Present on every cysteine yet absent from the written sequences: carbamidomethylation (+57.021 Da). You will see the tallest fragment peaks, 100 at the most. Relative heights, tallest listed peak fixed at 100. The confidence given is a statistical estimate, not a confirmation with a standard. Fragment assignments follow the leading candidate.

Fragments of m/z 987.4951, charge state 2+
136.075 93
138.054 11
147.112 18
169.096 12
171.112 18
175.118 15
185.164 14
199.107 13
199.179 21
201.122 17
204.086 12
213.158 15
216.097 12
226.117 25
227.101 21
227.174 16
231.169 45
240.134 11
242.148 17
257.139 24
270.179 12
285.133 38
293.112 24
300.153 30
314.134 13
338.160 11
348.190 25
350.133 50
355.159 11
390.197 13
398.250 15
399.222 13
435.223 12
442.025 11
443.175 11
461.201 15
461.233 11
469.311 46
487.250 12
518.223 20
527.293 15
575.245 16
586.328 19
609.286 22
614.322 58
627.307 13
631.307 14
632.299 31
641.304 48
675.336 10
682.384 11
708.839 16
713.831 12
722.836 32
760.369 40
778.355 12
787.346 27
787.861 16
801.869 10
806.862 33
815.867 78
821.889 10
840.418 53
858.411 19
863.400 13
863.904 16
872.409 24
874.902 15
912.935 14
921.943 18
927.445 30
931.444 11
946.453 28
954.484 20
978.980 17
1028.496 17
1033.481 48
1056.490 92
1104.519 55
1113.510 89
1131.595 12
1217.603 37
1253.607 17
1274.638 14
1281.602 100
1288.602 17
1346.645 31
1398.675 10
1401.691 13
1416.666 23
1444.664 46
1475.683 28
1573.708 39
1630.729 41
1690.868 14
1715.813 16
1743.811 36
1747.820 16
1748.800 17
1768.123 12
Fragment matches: 175.118 is y1 +R | 760.369 is y6 | 946.453 is y7 +W | 1033.481 is y8 +S | 1104.519 is y9 +A | 1217.603 is y10 +L | 1346.645 is y11 +E | 1475.683 is y12 +E | 1747.820 is y15 +GSQ | 227.174 is b2 +LL | 921.943 is y16-18^2 | 1253.607 is b12-18 | 199.179 is a2 | 978.980 is precursor-17^2 | 136.075 is immonium Y
Peptide call: LLGSQEELASWGHEYVR [98%]
Molecular formula: C88H132N24O28
Error: +5.8 ppm
Matched intensity: 19%
Backbone bonds with an ion: 9 of 16
Source protein: 26S proteasome non-ATPase regulatory subunit 2 (PSMD2, A0A671XJV0)
Location: 140-156
Order not fixed by the main ion series: G3-Q5, G12-V16
Probably mixed in: LQRESPESEGPAYEGLVL (2+, m/z 987.49): 231.169 is y2 | 242.148 is b2 | 398.250 is b3 | 527.293 is b4 | 614.322 is b5 | 840.418 is b7 | 927.445 is b8 | 1056.490 is b9 | 1113.510 is b10 | 1281.602 is b12 | 1444.664 is b13 | 1573.708 is b14 | 1630.729 is b15 | 1743.811 is b16

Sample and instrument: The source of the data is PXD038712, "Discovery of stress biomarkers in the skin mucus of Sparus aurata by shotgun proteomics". The analysed material came from Sparus aurata. Sample details: material: skin mucus; treatment: hypoxia. Proteolysis was carried out with trypsin. Acquisition was done on Q Exactive.